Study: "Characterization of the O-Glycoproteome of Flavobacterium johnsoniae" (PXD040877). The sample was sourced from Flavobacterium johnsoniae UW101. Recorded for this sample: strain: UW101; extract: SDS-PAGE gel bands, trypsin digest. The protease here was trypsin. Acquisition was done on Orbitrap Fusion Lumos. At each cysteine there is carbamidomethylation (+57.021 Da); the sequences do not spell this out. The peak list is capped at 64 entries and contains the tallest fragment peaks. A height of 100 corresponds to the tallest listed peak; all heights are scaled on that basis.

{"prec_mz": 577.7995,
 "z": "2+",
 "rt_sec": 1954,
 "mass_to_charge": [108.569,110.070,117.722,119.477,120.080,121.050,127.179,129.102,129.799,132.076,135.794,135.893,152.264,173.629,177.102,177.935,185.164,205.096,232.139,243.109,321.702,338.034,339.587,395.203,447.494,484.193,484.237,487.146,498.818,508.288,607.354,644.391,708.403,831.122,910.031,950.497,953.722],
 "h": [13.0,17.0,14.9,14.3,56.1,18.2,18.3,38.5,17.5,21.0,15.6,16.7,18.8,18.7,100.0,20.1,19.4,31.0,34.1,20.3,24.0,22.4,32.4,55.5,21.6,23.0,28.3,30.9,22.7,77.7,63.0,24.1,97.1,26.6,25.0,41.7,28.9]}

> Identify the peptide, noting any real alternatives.
GFNQTVLYGR
How sure: 99%
Could also be: none

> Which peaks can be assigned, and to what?
177.10 = a2 | 708.40 = y6 | 508.29 = y4 | 607.35 = y5 | 120.08 = imm. F | 395.20 = y3 | 950.50 = y8 | 232.14 = y2 | 205.10 = b2 | 243.11 = internal-NQ

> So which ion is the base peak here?
Peak at m/z 177.102, assigned a2: the first 2 residues (GF), charge 1+, minus CO.

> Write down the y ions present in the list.
y2, y3, y4, y5, y6 and y8.